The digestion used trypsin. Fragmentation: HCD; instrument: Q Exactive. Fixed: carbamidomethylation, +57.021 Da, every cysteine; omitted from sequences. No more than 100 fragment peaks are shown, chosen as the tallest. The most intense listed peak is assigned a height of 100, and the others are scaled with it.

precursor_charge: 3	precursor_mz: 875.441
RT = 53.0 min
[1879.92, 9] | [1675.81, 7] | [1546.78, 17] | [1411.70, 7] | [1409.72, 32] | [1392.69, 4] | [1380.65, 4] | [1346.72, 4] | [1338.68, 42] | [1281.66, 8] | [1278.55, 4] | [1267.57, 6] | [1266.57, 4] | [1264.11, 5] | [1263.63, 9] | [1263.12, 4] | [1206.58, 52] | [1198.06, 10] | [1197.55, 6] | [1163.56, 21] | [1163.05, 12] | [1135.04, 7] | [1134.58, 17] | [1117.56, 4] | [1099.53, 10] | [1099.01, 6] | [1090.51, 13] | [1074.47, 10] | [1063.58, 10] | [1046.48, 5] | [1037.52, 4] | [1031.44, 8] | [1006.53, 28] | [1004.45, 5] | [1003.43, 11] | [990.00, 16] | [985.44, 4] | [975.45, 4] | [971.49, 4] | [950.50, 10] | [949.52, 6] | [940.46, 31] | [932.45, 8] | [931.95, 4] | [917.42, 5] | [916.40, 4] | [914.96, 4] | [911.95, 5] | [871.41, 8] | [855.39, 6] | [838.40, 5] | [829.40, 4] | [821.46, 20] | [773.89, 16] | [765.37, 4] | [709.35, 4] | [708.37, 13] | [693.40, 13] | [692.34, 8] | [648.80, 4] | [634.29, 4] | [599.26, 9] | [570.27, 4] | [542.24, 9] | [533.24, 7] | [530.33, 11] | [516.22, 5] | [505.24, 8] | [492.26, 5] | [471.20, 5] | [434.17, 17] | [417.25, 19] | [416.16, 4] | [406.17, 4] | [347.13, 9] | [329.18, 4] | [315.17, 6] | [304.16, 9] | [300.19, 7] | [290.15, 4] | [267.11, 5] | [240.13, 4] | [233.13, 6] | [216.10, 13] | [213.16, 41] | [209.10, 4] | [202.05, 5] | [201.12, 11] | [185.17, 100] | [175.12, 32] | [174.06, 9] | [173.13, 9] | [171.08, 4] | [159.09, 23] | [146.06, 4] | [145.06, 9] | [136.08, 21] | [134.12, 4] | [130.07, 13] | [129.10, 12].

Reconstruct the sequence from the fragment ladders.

A precursor at m/z 875.441 with charge 3+ means a neutral mass of 2623.301 Da.

Stepping through the y ions from the C-terminus, beginning from water plus a proton (19.018):
y1 175.12: +156.10 = R
y2 304.16: +129.04 = E
y3 417.25: +113.09 = L/I
y4 530.33: +113.08 = L/I
y5 693.40: +163.07 = Y
y6 821.46: +128.06 = Q
y7 949.52: +128.06 = Q
y8 1006.53: +57.01 = G
y9 1134.58: +128.05 = Q
y10 1281.66: +147.08 = F
y11 1338.68: +57.02 = G
y12 1409.72: +71.04 = A
y13 1546.78: +137.06 = H
y 1879.92: +333.14 = a gap that could be F + W
MH+ minus the last y ion: 744.39 = a gap of unknown composition

b series (read from the N-terminus; start 1.007, a proton):
b2 213.16: +212.15 = a gap that could be L/I + V
b3 300.19: +87.03 = S

From b 300.19, y 1879.92 and the neutral mass: 445.21 = a gap of unknown composition

Combined: [212.15 Da]S[445.21 Da][333.14 Da]HAGFQGQQYLLER. These steps give only the mass of each gap. Each L may be isoleucine.

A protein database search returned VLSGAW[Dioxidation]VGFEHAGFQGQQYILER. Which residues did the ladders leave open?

212.15 Da is VL, whose residues add up to 212.152.
445.21 Da is GAW[Dioxidation]V, whose residues add up to 445.196.
333.14 Da is GFE, whose residues add up to 333.132.
Peptide mass: 2623.282 Da (calculated).

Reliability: probable, 90%
Peak identities:
136.08,imm. Y
145.06,internal-SG
159.09,imm. W
173.13,internal-LS-CO
175.12,y1
185.17,a2
201.12,internal-LS
209.10,internal-HA
213.16,b2
216.10,internal-SGA
267.11,internal-EH
300.19,b3
304.16,y2
329.18,internal-LSGA
347.13,internal-GAW[Dioxidation]
417.25,y3
434.17,internal-SGAW[Dioxidation]
471.20,internal-GFEH
530.33,y4
693.40,y5
765.37,y13-NH3++
773.89,y13++
821.46,y6
829.40,b16-H2O++
838.40,b16++
911.95,y15++
931.95,y16-NH3++
932.45,y16-NH3++ isotope
940.46,y16++
949.52,y7
990.00,y17++
1006.53,y8
1090.51,y18-NH3++
1099.01,y18++
1117.56,y9-NH3
1134.58,y9
1163.05,y20++
1163.56,y20++ isotope
1198.06,y21-NH3++
1206.58,y21++
1263.12,y22++
1263.63,y22++ isotope
1281.66,y10
1338.68,y11
1392.69,y12-NH3
1409.72,y12
1546.78,y13
1675.81,b16
1879.92,y16